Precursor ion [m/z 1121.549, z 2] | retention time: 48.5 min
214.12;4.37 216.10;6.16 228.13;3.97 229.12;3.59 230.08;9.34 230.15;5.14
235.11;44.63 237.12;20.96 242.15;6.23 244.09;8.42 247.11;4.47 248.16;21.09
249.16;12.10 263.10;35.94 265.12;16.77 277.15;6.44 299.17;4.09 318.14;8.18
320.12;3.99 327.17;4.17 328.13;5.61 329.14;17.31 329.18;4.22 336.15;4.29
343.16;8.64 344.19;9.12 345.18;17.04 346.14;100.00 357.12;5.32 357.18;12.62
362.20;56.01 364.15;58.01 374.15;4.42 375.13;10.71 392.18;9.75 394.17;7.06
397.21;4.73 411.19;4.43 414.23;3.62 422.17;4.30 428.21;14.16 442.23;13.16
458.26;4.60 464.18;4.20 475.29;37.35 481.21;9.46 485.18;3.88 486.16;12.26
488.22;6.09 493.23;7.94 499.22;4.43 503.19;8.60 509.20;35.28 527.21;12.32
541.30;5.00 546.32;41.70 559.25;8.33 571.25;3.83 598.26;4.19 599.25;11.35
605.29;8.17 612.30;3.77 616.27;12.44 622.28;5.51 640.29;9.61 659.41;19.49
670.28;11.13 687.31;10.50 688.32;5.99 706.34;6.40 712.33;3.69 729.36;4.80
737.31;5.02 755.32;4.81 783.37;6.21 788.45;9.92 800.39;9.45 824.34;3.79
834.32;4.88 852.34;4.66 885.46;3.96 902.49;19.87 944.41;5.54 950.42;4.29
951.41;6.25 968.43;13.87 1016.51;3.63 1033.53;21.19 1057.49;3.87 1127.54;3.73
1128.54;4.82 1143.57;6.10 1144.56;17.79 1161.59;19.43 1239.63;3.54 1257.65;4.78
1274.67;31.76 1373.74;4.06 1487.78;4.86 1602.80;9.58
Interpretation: DFTYIDNVIQMNELAINTK, probability 99%
Modifications: none; Formula: C99H156N24O33S; Theoretical neutral mass: 2241.0987 Da; Matched intensity: 81%; Protein match: NAD-dependent epimerase/dehydratase (Fjoh_0359, A5FN21); Position in protein: 219-237; Organism: Flavobacterium johnsoniae; Precursor neutral mass: 2241.083 Da; Residues whose order the peaks leave open: D1-F2, T18-K19
Assignments: y2+ = 248.16; y3+ = 362.20; y4+ = 475.29; y5+ = 546.32; y6+ = 659.41; y7+ = 788.45; y8+ = 902.49; y9+ = 1033.53; y10+ = 1161.59; y11+ = 1274.67; y12+ = 1373.74; y13+ = 1487.78; y14+ = 1602.80; b2+ = 263.10; b3+ = 364.15; b4+ = 527.21; b5+ = 640.29; b6+ = 755.32; b8+ = 968.43; y2-H2O+ = 230.15; y3-H2O+ = 344.19; y3-NH3+ = 345.18; y4-NH3+ = 458.26; y8-NH3+ = 885.46; y9-NH3+ = 1016.51; y10-H2O+ = 1143.57; y10-NH3+ = 1144.56; y11-NH3+ = 1257.65; b3-H2O+ = 346.14; b4-H2O+ = 509.20; b5-H2O+ = 622.28; b6-H2O+ = 737.31; b7-NH3+ = 852.34; b8-H2O+ = 950.42; b8-NH3+ = 951.41; a2+ = 235.11; a3+ = 336.15; a4+ = 499.22; a5+ = 612.30; int(NV) = 214.12; int(NT) = 216.10; int(IN) = 228.13; int(ID) = 229.12; int(DN) = 230.08; int(TY-CO) = 237.12; int(IQ) = 242.15; int(NE) = 244.09; int(TY-H2O) = 247.11; int(YI-CO) = 249.16; int(TY) = 265.12; int(YI) = 277.15; int(AIN) = 299.17; int(DNV) = 329.14; int(INT) = 329.18; int(IDN) = 343.16; int(MNE-H2O) = 357.12; int(NEL) = 357.18; int(QMN) = 374.15; int(MNE) = 375.13; int(YID) = 392.18; int(NELA) = 428.21; int(IDNV) = 442.23; int(MNEL) = 488.22; int(TYID) = 493.23; int(QMNE) = 503.19

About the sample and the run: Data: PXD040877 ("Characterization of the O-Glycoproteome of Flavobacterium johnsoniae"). Sample source (organism): Flavobacterium johnsoniae UW101. Peptides were produced with trypsin as the protease. Source instrument: Orbitrap Fusion Lumos.